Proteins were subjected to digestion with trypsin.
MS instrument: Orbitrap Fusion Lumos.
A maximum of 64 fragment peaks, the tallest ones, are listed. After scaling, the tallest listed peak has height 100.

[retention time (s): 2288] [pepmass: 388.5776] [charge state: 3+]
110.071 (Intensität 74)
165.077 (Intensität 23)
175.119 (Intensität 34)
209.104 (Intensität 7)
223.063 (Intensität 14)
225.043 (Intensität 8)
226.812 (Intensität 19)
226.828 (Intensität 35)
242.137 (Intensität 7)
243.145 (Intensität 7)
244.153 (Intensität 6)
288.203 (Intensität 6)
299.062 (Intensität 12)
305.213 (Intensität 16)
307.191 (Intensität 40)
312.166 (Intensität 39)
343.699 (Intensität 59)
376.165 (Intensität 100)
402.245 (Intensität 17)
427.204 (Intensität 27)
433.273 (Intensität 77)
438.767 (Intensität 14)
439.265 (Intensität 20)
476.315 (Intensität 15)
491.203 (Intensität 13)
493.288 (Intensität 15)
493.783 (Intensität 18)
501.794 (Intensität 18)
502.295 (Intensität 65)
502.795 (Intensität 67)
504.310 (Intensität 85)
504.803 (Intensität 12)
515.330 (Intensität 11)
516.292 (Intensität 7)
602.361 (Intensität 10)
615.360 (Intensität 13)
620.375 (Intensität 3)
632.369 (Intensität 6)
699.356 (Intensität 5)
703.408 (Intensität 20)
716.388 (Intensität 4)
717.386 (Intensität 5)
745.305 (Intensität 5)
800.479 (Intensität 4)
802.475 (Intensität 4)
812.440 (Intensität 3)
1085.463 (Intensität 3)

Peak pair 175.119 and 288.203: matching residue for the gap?
Observed 113.084, residue mass 113.084, matched to leucine or isoleucine (L/I).

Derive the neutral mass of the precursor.
Result 1162.711 Da; calc: (m/z − 1.00728) × 3.

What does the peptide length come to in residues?
7 residues in total.

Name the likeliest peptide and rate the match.
(+304.21)-RTSLNLR, confident, 99%

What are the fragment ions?
175.12,y1+ +R
288.20,y2+ +L
402.25,y3+ +N
515.33,y4+ +L
602.36,y5+ +S
703.41,y6+ +T
438.77,b5++
343.70,y6-NH3++
632.37,b3-NH3+
305.21,tag ion

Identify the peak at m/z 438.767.
The identity of the m/z 438.767 peak is b5++: the first 5 residues (RTSLN), charge 2+.

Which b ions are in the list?
b5.